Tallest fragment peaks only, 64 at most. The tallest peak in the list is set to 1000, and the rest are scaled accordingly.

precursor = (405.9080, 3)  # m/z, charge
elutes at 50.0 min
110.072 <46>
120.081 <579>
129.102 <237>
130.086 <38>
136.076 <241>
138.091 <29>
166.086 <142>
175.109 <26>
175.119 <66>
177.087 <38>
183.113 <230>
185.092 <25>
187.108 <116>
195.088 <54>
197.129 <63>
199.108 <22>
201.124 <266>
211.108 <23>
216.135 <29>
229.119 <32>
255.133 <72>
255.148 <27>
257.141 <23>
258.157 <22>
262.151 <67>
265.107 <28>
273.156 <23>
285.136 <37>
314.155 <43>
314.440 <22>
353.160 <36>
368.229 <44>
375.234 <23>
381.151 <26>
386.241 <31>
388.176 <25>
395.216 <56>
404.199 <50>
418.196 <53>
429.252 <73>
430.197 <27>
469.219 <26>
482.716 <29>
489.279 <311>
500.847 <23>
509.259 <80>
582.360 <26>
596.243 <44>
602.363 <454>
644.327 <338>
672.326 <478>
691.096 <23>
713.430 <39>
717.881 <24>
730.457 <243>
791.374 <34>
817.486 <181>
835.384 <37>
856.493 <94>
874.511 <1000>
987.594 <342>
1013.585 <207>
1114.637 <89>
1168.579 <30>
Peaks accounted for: 175.12 = y(1) | 201.12 = a(2) | 211.11 = b(2)-H2O | 216.14 = int(SK) | 229.12 = b(2) | 255.15 = int(GSK-H2O) | 262.15 = y(2) | 273.16 = int(GSK) | 375.23 = y(3) | 386.24 = int(IGSK) | 489.28 = y(4) | 602.36 = y(5) | 713.43 = y(6)-NH3 | 730.46 = y(6) | 817.49 = y(7) | 856.49 = y(8)-H2O | 874.51 = y(8) | 987.59 = y(9)
Interpretation: EVIGSKLNISR - confident, 99%
Modifications: none; Molecular formula: C52H94N16O17; Calculated mass: 1214.6983 Da; Precursor mass error: +3.2 ppm; Bond coverage: 9 of 10; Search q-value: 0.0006; Protein: Midasin (MDN1, Q9NU22); Location: 595-605; Organism: Homo sapiens; Observed mass: 1214.702 Da

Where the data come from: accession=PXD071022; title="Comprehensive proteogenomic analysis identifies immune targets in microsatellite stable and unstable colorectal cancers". Organism of origin: Homo sapiens. Experimental condition: material: primary tumor tissue (colon); clinical group: colorectal adenocarcinoma; extract: HLA class I peptides (W6/32 immunoprecipitation). No protease step here; the peptides were measured undigested. These spectra were measured on Orbitrap Ascend.